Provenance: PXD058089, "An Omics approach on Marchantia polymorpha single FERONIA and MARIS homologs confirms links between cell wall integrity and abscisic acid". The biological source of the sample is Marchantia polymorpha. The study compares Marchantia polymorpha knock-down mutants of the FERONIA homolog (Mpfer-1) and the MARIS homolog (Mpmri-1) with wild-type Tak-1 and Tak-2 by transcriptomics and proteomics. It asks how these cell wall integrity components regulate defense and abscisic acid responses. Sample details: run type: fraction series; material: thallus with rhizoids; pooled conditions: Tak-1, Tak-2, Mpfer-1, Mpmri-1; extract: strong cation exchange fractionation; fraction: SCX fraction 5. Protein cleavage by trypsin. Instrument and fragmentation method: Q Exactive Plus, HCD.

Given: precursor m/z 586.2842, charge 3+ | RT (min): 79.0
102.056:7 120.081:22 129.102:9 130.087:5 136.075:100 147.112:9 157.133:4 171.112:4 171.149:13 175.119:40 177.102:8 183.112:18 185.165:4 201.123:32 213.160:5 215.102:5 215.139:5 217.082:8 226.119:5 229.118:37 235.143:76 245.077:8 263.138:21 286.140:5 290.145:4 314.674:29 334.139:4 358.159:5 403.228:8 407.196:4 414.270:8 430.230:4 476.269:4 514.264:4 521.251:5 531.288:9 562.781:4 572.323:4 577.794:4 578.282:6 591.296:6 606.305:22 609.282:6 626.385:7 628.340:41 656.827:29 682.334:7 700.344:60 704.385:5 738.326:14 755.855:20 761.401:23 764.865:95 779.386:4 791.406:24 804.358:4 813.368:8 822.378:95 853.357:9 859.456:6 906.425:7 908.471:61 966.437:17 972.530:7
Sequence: LDESTGLIDYPQIDR with a sodium ion in place of a proton (+21.982 Da); the site is not settled
Probability: 90%
Close rivals: none
Protein match: Serine hydroxymethyltransferase (AXG93_3384s1220, A0A176WEH5)
Location: 210-224
Peak annotations:
102.056 7 imm(E)
120.081 22 unknown
129.102 9 unknown
130.087 5 unknown
136.075 100 imm(Y)
147.112 9 unknown
157.133 4 unknown
171.112 4 GL internal
171.149 13 unknown
175.119 40 y1
177.102 8 unknown
183.112 18 unknown
185.165 4 unknown
201.123 32 a2
213.160 5 unknown
215.102 5 unknown
215.139 5 unknown
217.082 8 ES internal
226.119 5 PQ internal
229.118 37 b2
235.143 76 unknown
245.077 8 DE internal
263.138 21 unknown
286.140 5 unknown
290.145 4 y2
314.674 29 y5++
334.139 4 unknown
358.159 5 b3
403.228 8 y3
407.196 4 unknown
414.270 8 unknown
430.230 4 unknown
476.269 4 unknown
514.264 4 y4-NH3
521.251 5 y8++
531.288 9 y4
562.781 4 unknown
572.323 4 unknown
577.794 4 y9++
578.282 6 unknown
591.296 6 unknown
606.305 22 y10++
609.282 6 unknown
626.385 7 unknown
628.340 41 y5
656.827 29 y11++
682.334 7 unknown
700.344 60 y12++
704.385 5 unknown
738.326 14 unknown
755.855 20 y13-H2O++
761.401 23 unknown
764.865 95 y13++
779.386 4 unknown
791.406 24 y6
804.358 4 unknown
813.368 8 y14-H2O++
822.378 95 y14++
853.357 9 unknown
859.456 6 unknown
906.425 7 unknown
908.471 61 unknown
966.437 17 b9
972.530 7 unknown